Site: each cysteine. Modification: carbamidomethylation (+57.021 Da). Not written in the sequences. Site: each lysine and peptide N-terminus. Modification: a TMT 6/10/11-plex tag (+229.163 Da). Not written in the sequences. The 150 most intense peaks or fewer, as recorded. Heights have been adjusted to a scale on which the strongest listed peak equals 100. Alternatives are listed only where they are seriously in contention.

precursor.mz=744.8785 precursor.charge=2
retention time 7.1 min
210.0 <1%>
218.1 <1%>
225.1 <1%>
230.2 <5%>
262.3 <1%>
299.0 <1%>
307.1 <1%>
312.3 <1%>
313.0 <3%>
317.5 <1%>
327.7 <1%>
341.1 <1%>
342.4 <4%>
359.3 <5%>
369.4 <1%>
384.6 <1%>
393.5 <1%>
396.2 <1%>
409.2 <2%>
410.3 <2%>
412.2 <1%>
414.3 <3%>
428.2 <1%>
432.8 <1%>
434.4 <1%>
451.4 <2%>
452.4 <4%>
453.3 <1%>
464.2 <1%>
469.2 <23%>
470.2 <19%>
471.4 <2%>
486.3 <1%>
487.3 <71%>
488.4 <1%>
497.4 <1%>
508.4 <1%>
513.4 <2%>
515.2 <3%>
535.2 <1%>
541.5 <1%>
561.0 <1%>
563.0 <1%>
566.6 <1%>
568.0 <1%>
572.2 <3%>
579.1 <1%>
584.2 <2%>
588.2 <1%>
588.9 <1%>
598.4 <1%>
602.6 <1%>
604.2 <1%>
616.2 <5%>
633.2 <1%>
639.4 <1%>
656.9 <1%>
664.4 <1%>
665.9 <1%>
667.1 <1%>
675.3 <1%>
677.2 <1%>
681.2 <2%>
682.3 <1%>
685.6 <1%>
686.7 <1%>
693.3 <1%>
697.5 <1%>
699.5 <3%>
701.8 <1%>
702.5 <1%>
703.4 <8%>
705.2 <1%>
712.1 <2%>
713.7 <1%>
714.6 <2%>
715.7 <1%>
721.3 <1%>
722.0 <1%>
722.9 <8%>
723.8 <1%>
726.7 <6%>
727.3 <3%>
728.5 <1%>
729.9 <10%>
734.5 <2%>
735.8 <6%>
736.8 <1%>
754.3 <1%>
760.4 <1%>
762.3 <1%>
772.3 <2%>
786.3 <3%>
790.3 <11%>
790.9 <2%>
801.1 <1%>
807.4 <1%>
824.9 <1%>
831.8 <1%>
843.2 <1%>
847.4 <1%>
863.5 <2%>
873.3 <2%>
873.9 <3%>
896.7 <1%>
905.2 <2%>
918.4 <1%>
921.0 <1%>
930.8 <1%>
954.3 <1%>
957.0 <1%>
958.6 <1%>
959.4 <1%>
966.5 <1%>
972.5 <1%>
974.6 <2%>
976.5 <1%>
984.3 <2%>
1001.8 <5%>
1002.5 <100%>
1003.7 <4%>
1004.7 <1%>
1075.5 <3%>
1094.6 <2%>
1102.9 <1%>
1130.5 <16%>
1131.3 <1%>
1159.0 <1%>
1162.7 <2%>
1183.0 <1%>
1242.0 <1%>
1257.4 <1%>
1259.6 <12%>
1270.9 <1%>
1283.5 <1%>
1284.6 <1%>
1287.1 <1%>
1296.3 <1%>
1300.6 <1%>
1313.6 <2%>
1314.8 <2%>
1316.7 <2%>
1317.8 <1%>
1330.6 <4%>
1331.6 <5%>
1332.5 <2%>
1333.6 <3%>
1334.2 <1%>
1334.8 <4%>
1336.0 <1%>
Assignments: [(359.3, "y3 +PSR"), (786.3, "y7"), (873.3, "y8 +S"), (1075.5, "y10 +TT"), (1162.7, "y11 +S"), (414.3, "b2 +PS"), (515.2, "b3 +T"), (616.2, "b4 +T"), (703.4, "b5 +S"), (790.3, "b6 +S"), (1002.5, "b8 +PD"), (1130.5, "b9 +Q"), (1314.8, "b11 +PS"), (469.2, "y4-H2O"), (584.2, "y5-H2O"), (681.2, "y6-H2O"), (984.3, "b8-H2O"), (487.3, "y4 or a3"), (735.8, "p-H2O 2+"), (682.3, "y6-H2O isotope"), (1003.7, "b8 isotope"), (1131.3, "b9 isotope")]
Proposed peptides:
* PSTTSSPDQPSR, probability 99%
Molecular formula: C58[13C]4H102N17[15N]O24
Calculated mass: 1487.7419 Da
Error: +0.4 ppm
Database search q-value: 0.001
Protein match: Phosphatidylinositol-3,5-bisphosphate 3-phosphatase MTMR3 (Mtmr3, Q8K296)
Residues: 999-1010
Measured neutral mass: 1487.742 Da

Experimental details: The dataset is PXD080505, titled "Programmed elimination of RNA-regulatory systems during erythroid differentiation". Species listed for the study: Homo sapiens and Mus musculus. Conditions of this sample: material: sorted blood reticulocytes; method: TMT multiplexed, SPS-MS3 with FAIMS; fraction: BPRP fraction 07. Proteins were digested with trypsin. These are CID spectra. MS2 resolution: low (0.5 m/z tolerance).